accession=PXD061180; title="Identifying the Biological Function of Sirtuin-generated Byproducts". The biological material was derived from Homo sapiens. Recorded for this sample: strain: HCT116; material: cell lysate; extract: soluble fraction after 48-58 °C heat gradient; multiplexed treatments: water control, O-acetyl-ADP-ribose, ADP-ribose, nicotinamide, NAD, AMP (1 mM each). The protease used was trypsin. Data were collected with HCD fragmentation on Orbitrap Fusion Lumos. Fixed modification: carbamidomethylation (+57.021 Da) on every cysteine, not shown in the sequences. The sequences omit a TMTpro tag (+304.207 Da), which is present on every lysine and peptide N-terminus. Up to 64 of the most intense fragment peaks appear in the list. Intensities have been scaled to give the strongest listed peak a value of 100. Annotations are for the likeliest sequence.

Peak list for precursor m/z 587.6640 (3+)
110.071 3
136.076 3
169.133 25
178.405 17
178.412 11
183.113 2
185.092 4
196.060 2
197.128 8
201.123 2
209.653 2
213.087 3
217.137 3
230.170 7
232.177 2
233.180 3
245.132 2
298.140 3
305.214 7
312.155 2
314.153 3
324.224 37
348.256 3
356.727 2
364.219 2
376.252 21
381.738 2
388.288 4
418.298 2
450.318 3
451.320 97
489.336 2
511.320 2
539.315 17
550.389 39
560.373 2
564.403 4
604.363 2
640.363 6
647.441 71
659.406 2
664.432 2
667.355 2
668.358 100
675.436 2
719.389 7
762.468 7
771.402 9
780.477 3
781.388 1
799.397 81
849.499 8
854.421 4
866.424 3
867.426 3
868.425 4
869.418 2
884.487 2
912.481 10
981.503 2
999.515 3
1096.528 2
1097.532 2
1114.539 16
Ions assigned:
b(3) 668.358
y(1) 451.320
b(4) 799.397
y(3) 647.441
y(2) 550.389
y(3)²⁺ 324.224
PV-CO internal 169.133
b(1) 376.252
b(2) 539.315
b(7) 1114.539
b(5) 912.481
a(4) 771.402
PV internal 197.128
y(5) 849.499
cleaved tag 305.214
y(4) 762.468
a(3) 640.363
DP-CO internal 185.092
immonium Y 136.076
ML-CO internal 217.137
a(1) 348.256
DP internal 213.087
b(6) 999.515
b(6)-H2O 981.503
a(2) 511.320
b(7)-H2O M+1 1097.532
b(7)-H2O 1096.528
y(4)²⁺ 381.738
a(5) 884.487
LS-H2O internal 183.113
LS internal 201.123
ML internal 245.132
DPV internal 312.155
b(4)-H2O 781.388
Candidate peptides:
1) AYEMLSDPVK (99%)
Modifications: only the fixed ones; Formula: C67[13C]14H131N13[15N]4O23S; Calculated monoisotopic mass: 1759.9676 Da; Mass error: +1.5 ppm; Share of listed intensity explained: 84%; Bonds covered: 9 of 9; Stretches of unproven order: none